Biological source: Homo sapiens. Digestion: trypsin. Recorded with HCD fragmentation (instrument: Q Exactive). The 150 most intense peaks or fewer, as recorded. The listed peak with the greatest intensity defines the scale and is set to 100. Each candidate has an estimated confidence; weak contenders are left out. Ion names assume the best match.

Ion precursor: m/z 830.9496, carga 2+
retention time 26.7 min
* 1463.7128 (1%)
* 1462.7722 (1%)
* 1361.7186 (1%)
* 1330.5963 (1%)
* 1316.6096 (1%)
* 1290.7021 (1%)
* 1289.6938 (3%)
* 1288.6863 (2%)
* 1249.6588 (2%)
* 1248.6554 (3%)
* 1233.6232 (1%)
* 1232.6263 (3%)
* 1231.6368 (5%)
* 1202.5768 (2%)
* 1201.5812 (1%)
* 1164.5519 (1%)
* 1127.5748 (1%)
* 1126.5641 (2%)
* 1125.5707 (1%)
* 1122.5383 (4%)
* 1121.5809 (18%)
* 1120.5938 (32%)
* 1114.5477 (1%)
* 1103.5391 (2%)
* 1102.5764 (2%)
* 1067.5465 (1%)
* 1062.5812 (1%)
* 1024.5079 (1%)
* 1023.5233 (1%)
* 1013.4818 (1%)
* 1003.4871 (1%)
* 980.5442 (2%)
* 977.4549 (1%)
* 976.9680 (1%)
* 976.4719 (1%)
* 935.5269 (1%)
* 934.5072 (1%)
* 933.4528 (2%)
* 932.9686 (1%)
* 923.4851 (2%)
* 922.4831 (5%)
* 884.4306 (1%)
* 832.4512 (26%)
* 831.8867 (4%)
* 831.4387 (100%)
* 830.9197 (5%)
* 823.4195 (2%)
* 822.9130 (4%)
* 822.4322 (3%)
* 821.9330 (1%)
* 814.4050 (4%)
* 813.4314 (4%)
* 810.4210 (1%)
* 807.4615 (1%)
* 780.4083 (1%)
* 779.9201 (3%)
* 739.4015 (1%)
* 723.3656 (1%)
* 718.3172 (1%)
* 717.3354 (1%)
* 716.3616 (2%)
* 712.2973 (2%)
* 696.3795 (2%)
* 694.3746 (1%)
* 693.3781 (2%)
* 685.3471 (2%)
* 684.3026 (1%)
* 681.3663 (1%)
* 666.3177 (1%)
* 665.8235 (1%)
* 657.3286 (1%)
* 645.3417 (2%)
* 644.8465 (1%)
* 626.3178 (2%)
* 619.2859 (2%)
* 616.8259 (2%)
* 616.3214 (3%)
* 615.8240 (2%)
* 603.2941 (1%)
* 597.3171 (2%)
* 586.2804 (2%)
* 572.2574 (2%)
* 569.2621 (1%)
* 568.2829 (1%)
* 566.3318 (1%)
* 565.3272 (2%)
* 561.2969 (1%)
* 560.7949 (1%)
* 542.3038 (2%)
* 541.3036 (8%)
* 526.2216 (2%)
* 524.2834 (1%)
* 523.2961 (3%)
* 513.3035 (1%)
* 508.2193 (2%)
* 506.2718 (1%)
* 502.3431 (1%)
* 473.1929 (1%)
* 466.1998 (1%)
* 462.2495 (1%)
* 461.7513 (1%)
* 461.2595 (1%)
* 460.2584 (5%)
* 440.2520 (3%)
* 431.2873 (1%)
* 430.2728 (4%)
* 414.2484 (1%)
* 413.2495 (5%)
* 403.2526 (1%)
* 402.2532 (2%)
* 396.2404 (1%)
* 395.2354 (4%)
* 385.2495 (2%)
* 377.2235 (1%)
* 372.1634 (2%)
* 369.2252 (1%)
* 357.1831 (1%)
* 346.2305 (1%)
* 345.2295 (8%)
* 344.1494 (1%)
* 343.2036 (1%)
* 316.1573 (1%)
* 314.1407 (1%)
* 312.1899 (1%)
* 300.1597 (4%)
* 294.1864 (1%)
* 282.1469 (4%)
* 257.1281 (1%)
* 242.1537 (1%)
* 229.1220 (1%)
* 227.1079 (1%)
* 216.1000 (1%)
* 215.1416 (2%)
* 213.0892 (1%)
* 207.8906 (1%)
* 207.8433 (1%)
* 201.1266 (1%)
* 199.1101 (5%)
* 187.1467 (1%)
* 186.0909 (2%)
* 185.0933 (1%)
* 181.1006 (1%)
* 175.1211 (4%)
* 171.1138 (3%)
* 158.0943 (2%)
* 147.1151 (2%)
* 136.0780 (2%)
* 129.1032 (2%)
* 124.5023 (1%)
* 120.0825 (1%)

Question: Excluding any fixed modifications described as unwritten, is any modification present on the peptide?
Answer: Affirmative: deamidation on N12.

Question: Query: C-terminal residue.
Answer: R = arginine.

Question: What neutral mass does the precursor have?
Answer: A neutral mass of 1659.885 Da follows from (m/z − 1.00728) × 2.

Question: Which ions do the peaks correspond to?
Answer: 175.1211 (y(1)) | 345.2295 (y(3)) | 460.2584 (y(4)) | 597.3171 (y(5)) | 696.3795 (y(6)) | 922.4831 (y(8)) | 461.7513 (y(8) 2+) | 1023.5233 (y(9)) | 1120.5938 (y(10)) | 560.7949 (y(10) 2+) | 1248.6554 (y(11)) | 1361.7186 (y(12)) | 681.3663 (y(12) 2+) | 1462.7722 (y(13)) | 780.4083 (y(14) 2+) | 199.1101 (b(2)) | 300.1597 (b(3)) | 413.2495 (b(4)) | 541.3036 (b(5)) | 739.4015 (b(7)) | 158.0943 (y(1)-NH3) | 1102.5764 (y(10)-H2O) | 1103.5391 (y(10)-NH3) | 1231.6368 (y(11)-NH3) | 615.8240 (y(11)-H2O 2+) | 616.3214 (y(11)-NH3 2+) | 723.3656 (y(13)-NH3 2+) | 181.1006 (b(2)-H2O) | 282.1469 (b(3)-H2O) | 395.2354 (b(4)-H2O) | 523.2961 (b(5)-H2O) | 524.2834 (b(5)-NH3) | 171.1138 (a(2)) | 385.2495 (a(4)) | 821.9330 (p-H2O 2+) | 822.4322 (p-NH3 2+) | 187.1467 (int(TL-CO)) | 201.1266 (int(EV-CO)) | 215.1416 (int(TL)) | 229.1220 (int(EV)) | 242.1537 (int(LQ)) | 343.2036 (int(TLQ)) | 440.2520 (int(PTLQ)) | 346.2305 (y(3) isotope) | 396.2404 (b(4)-H2O isotope) | 461.2595 (y(4) isotope) | 462.2495 (y(8) 2+ isotope) | 542.3038 (b(5) isotope) | 561.2969 (y(10) 2+ isotope) | 616.8259 (y(11)-NH3 2+ isotope) | 923.4851 (y(8) isotope) | 1249.6588 (y(11) isotope)

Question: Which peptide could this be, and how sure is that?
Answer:
  TPTLQPTPEVHN[+0.9840]GLR, probability 0.99